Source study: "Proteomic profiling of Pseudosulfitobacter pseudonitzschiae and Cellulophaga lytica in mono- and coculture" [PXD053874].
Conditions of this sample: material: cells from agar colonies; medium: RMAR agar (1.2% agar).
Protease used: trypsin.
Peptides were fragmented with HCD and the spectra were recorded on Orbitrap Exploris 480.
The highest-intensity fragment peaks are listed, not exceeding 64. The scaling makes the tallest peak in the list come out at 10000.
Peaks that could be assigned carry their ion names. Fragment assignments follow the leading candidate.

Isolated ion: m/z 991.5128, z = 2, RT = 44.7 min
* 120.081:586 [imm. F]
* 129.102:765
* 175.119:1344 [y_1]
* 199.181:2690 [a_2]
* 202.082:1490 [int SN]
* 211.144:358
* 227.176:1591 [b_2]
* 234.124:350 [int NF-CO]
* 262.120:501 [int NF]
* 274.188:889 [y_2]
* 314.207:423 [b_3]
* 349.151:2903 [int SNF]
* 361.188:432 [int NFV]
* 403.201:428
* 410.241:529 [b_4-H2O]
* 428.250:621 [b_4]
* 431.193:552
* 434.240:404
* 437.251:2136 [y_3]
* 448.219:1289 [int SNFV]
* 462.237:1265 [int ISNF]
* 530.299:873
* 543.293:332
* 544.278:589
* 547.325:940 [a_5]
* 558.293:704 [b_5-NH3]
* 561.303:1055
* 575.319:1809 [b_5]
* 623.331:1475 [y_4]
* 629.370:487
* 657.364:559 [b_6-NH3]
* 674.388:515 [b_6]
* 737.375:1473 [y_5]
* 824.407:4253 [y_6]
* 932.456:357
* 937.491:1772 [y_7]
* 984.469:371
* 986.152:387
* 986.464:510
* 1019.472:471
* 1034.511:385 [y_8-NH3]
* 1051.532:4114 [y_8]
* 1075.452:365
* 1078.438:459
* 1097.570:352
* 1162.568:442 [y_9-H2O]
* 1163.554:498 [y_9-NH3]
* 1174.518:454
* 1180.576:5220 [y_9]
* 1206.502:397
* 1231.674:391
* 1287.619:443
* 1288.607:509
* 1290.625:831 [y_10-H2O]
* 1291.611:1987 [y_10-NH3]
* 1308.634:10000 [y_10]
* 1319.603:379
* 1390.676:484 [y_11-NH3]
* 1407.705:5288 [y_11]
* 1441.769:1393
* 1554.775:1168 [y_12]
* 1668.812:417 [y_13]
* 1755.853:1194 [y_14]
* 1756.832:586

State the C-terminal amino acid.
Arginine, written R.

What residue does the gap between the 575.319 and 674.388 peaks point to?
Gap: 99.069 | Match: valine (V) | Residue mass: 99.068

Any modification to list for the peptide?
No, there is none to report.

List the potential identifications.
LISNFVQENLSNWYVR
How sure: near certain

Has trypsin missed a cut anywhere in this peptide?
Zero missed sites.

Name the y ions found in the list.
y1, y2, y3, y4, y5, y6, y7, y8, y9, y10, y11, y12, y13 and y14.

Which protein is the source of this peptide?
Isoleucine--tRNA ligase (ileS, F0REU4, Cellulophaga lytica), residues 797 to 812.